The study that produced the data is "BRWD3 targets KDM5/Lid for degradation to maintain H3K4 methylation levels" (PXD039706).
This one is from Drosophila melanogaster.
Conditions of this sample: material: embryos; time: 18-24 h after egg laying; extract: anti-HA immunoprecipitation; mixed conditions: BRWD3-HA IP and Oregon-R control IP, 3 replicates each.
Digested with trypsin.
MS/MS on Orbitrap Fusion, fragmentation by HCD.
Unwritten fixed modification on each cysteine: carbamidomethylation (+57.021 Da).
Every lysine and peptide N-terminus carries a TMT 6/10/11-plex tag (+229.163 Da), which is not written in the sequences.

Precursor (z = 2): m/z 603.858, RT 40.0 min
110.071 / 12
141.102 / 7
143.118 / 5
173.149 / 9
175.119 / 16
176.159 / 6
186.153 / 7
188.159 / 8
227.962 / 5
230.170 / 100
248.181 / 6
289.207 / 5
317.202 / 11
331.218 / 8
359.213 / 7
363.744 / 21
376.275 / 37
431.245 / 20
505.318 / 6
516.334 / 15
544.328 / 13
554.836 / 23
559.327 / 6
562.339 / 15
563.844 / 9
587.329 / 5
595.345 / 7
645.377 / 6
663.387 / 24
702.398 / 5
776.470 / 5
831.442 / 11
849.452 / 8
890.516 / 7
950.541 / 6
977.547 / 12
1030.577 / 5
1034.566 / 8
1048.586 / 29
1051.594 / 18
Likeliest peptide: SNITGEK
Confidence: almost certain, 99%
Modifications: only the fixed ones; Theoretical neutral mass: 1205.7021 Da; Bond coverage: 6 of 6; Residues whose order the peaks leave open: none
Fragment ions: 376.275 y1 +K; 505.318 y2 +E; 562.339 y3 +G; 663.387 y4 +T; 776.470 y5 +I; 890.516 y6 +N; 317.202 b1 +S; 431.245 b2 +N; 544.328 b3 +I; 645.377 b4 +T; 702.398 b5 +G; 831.442 b6 +E; 289.207 a1; 516.334 a3; 595.345 precursor-NH3 2+; 230.170 tag ion